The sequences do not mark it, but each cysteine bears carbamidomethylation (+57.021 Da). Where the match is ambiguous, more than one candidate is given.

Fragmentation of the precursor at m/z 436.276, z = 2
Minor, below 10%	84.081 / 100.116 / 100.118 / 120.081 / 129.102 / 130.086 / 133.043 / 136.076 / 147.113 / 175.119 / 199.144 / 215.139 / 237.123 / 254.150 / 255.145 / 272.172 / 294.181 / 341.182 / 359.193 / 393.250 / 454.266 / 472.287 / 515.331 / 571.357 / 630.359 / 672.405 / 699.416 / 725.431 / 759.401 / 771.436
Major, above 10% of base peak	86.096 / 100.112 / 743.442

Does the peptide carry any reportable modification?
Yes, deamidation on N3.

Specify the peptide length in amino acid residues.
A total of 7 residues.

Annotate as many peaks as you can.
- y_1, 175.119
- y_4, 515.331
- y_5, 630.359
- y_6, 743.442
- imm K-17, 84.081
- imm L/I, 86.096

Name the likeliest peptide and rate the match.
KIN[Deamidated]LNLR
Conf.: high, 90%

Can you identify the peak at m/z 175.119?
That peak, m/z 175.119, is y_1: the last residue (R), charge 1+.

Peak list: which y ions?
y1, y4, y5 and y6.